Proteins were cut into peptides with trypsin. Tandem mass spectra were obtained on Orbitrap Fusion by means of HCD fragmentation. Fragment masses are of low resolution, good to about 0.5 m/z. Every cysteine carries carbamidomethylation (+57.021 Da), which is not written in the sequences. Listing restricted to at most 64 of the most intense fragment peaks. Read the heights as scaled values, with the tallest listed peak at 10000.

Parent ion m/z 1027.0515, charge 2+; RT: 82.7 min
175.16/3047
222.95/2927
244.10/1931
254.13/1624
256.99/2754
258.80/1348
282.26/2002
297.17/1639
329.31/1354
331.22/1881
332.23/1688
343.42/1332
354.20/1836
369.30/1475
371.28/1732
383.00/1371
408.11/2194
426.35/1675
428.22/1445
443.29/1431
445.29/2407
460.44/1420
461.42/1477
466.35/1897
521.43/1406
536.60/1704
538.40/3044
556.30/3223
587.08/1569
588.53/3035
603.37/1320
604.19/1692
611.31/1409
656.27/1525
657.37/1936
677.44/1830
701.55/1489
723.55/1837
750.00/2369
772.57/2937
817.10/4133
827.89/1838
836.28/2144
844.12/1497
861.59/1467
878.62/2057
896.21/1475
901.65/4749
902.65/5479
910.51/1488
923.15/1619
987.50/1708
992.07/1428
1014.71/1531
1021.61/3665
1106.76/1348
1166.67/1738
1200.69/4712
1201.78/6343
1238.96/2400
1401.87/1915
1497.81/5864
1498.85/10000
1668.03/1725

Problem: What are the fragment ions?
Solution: 1497.81 is y15, 901.65 is y9, 1200.69 is y12, 1021.61 is b11-H2O, 556.30 is b6, 175.16 is y1, 538.40 is b6-H2O, 588.53 is y6, 772.57 is y8, 282.26 is b3-H2O, 657.37 is y13++, 331.22 is y3, 723.55 is b8-NH3, 371.28 is b4, 1014.71 is y10, 701.55 is y7, 910.51 is b10, 428.22 is b5, 443.29 is y4-NH3, 460.44 is y4, 343.42 is a4

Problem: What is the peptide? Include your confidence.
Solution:
1. LSVAGQPSLGEIEALGAEGVR (prob. 0.99)

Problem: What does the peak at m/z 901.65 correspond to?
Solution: m/z 901.65 represents y9, namely the last 9 residues (EALGAEGVR), charge 1+.